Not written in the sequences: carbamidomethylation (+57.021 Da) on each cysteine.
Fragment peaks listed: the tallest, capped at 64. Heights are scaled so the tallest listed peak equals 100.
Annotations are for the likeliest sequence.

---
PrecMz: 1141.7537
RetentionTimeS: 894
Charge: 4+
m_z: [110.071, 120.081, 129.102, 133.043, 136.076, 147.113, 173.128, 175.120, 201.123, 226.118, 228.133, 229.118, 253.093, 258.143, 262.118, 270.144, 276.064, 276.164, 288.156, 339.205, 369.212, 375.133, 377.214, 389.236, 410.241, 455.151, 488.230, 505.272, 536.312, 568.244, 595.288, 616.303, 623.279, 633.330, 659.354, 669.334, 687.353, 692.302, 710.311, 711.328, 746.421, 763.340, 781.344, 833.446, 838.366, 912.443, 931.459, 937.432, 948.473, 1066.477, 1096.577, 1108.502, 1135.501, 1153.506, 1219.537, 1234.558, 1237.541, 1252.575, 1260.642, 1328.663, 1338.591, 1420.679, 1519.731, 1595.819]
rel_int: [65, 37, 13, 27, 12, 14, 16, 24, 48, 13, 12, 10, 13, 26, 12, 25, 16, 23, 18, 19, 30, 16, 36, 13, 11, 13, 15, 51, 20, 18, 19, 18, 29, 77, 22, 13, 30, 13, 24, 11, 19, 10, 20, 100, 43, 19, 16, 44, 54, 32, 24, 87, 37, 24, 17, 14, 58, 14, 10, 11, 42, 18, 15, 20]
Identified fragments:
ion	m/z
y1 +R	175.120
y2 +T	276.164
y3 +T	377.214
y4 +Q	505.272
y5 +Q	633.330
y6 +I	746.421
y7 +S	833.446
y8 +D	948.473
y9 +C	1108.502
y10 +E	1237.541
y11 +T	1338.591
b2 +DI	229.118
b5 +EQH	623.279
b6 +S	710.311
b7 +A	781.344
b8 +G	838.366
b9 +V	937.432
b10 +E	1066.477
b11 +S	1153.506
b12 +V	1252.575
y5-NH3	616.303
y10-H2O	1219.537
b6-H2O	692.302
b7-H2O	763.340
b11-H2O	1135.501
b12-H2O	1234.558
a2	201.123
internal-NI	228.133
internal-HD	253.093
internal-FN	262.118
internal-CD	276.064
internal-CDV	375.133
internal-HDSD	455.151
immonium H	110.071
immonium F	120.081
immonium C(cam)	133.043
Proposed peptides:
* DIEQHSAGVESVFNICDVLLHDSDACANETECDSIQQTTR - 99%
Modifications: only the fixed ones | Elemental formula: C185H291N55O74S3 | Theoretical neutral mass: 4562.9861 Da | Error: -0.1 ppm | Explained intensity: 71% | Cleavages seen: 20 of 39 | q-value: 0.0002 | Measured neutral mass: 4562.986 Da | Residues the ladder does not order: D1-I2, E3-H5, F13-E29

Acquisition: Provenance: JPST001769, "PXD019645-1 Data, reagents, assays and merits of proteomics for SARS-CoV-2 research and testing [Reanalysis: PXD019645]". Proteins were subjected to digestion with trypsin. Instrument for these spectra: Orbitrap Fusion Lumos.